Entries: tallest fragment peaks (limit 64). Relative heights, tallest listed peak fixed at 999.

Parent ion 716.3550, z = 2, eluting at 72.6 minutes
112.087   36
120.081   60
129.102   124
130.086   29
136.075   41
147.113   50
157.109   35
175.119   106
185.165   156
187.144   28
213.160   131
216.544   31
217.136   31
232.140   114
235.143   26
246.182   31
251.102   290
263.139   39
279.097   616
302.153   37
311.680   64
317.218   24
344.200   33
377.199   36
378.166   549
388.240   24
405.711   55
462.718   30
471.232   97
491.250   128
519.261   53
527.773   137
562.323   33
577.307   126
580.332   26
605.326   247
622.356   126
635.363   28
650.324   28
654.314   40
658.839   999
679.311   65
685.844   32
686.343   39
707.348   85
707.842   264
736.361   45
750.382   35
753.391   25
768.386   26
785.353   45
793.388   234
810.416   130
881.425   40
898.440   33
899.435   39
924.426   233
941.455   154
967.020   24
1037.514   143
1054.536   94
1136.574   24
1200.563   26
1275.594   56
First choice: DYVIMGMPHRGR 99%
Modifications: none
Theoretical neutral mass: 1430.6911 Da
Explained intensity: 86%
Backbone bonds with an ion: 10 of 11
Protein match: 2-oxoglutarate dehydrogenase complex component E1 (Ogdh, Q60597)
Residues whose order the peaks leave open: P8-H9
Assigned peaks: 112.09 R-NH3 immonium | 136.08 Y immonium | 157.11 y1-H2O | 175.12 y1 | 185.17 int VI-CO | 213.16 int VI | 232.14 y2 | 235.14 int YV-CO | 251.10 a2 | 263.14 int YV | 279.10 b2 | 302.15 int IMG | 344.20 int VIM | 377.20 y6++ | 378.17 b3 | 388.24 y3 | 405.71 y7++ | 462.72 y8-NH3++ | 471.23 y8++ | 491.25 b4 | 519.26 y9-NH3++ | 527.77 y9++ | 577.31 y10++ | 605.33 y5-NH3 | 622.36 y5 | 650.32 y11-NH3++ | 658.84 y11++ | 679.31 b6 | 707.35 precursor-H2O++ | 707.84 precursor-NH3++ | 736.36 y6-NH3 | 753.39 y6 | 793.39 y7-NH3 | 810.42 y7 | 924.43 y8-NH3 | 941.46 y8 | 1037.51 y9-NH3 | 1054.54 y9 | 1136.57 y10-NH3 | 1200.56 b10

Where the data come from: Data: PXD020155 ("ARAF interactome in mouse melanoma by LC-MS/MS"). The sample was sourced from Mus musculus. NP40 lysis; anti-ARAF immunoprecipitation with protein-A magnetic beads; on-bead trypsin/LysC digestion; C18 StageTip desalting; nanoLC on a 50 cm C18 column; Q Exactive HF-X, data-dependent top-20 HCD, label-free. Sample conditions: strain: NRAS-mutated mouse melanoma cells; material: cultured melanoma cells; medium: HAM F-12 with 10% fetal bovine serum; extract: anti-ARAF immunoprecipitation, on-bead tryptic digest. The protease used was trypsin. Tandem mass spectra were obtained on Q Exactive HF-X by means of HCD fragmentation.